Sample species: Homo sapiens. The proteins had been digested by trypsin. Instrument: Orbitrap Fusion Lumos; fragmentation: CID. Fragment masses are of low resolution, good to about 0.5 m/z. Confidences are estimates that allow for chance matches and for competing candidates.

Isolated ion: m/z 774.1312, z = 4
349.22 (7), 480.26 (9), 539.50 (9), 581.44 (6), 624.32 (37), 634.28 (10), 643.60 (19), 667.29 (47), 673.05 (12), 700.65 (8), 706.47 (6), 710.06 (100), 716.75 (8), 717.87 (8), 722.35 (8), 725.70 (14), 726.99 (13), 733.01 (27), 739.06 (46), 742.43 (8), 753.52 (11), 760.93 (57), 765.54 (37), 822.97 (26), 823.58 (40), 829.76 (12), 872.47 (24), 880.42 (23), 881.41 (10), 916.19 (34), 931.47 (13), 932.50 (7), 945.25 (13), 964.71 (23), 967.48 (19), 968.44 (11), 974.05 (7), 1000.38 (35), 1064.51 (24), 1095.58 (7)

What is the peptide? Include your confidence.
[TMT6plex]-C[Carbamidomethyl]ILTWHHQEPLPWAQSTGNQMSSR, probability 99%

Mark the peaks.
y3 at 349.22; y4 at 480.26; b12+++ at 581.44; b13+++ at 643.60; b14+++ at 667.29; b15+++ at 710.06; y6 at 722.35; b16+++ at 739.06; b11++ at 822.97; b19+++ at 829.76; b20+++ at 872.47; y8 at 880.42; y8 13C at 881.41; b21+++ at 916.19; b13++ at 964.71; y9 at 967.48; y9 13C at 968.44; b23+++ at 974.05; b14++ at 1000.38; b15++ at 1064.51; y10 at 1095.58